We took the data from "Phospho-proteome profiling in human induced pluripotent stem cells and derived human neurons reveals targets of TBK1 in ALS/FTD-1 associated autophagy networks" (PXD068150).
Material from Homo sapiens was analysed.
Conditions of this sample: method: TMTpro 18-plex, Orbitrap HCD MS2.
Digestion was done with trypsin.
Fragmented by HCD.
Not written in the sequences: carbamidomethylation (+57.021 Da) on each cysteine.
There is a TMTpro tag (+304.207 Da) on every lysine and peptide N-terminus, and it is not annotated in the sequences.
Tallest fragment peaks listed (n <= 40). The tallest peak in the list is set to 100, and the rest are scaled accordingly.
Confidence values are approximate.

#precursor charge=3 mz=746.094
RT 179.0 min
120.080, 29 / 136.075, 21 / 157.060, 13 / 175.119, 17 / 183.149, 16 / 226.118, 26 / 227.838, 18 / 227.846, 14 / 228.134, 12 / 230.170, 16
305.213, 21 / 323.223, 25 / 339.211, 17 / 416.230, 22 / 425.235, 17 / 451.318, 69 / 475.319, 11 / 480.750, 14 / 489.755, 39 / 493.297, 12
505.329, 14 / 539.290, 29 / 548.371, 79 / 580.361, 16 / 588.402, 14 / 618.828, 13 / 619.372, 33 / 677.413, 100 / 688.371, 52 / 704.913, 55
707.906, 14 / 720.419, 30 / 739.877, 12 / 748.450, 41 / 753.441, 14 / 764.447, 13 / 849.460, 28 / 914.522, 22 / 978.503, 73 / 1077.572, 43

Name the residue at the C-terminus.
Lysine, symbol K.

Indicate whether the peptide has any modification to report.
No.

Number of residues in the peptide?
The peptide is 15 residues long.

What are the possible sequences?
1. SINTEEVINAIAPEK (99%)

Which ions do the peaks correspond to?
451.32 y1; 580.36 y2; 677.41 y3; 339.21 y3++; 748.45 y4; 505.33 b2; 619.37 b3; 720.42 b4; 849.46 b5; 978.50 b6; 1077.57 b7; 228.13 int. IN; 305.21 whole tag

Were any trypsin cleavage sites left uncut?
None were missed.

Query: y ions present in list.
y1, y2, y3 and y4.